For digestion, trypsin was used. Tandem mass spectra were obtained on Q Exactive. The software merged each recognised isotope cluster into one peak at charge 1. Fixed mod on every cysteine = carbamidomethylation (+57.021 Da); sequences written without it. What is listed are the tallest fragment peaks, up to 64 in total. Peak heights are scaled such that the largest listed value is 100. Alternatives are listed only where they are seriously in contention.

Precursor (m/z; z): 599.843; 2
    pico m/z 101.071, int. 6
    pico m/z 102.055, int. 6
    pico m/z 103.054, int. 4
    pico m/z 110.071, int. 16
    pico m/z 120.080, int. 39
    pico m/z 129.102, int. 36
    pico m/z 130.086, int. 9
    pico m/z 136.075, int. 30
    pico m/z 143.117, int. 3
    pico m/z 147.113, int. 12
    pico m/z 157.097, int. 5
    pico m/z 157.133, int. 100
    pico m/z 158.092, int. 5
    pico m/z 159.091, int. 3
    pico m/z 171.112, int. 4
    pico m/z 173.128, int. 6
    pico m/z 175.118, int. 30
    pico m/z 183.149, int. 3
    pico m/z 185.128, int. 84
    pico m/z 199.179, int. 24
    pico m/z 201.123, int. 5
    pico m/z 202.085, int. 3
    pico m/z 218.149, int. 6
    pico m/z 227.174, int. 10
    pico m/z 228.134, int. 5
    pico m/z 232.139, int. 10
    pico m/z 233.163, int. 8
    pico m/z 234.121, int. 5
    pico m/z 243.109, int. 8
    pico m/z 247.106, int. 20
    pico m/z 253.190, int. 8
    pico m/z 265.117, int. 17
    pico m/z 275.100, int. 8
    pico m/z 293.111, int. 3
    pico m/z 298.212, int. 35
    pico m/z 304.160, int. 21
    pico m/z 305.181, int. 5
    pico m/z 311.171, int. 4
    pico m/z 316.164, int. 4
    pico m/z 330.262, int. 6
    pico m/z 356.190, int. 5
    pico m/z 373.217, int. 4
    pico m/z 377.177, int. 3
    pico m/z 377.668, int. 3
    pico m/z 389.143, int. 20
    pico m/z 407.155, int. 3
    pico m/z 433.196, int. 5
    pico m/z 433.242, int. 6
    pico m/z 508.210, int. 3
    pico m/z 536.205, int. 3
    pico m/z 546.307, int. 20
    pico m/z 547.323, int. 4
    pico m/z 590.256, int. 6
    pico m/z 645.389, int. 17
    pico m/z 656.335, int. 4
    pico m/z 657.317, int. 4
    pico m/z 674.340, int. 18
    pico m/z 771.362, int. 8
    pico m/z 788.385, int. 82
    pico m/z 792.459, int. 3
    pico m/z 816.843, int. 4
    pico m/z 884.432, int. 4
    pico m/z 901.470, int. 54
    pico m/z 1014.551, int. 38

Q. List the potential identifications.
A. AILLNQIEER
Certainty: almost certain
Also possible: none

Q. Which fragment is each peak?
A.
imm(Q)	101.071
imm(E)	102.055
a2	157.133
y1-NH3	158.092
y1	175.118
b2	185.128
IL-CO internal	199.179
IL internal	227.174
LN internal	228.134
NQ internal	243.109
b3	298.212
y2	304.160
LNQ internal	356.190
y5-H2O	656.335
y5-NH3	657.317
y5	674.340
y6-NH3	771.362
y6	788.385
y7	901.470
y8	1014.551

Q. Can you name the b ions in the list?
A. b2 and b3.

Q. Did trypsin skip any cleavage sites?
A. No site was missed.

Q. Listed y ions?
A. y1, y2, y5, y6, y7 and y8.

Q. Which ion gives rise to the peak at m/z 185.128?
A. m/z 185.128 = b2; the first 2 residues (AI), charge 1+.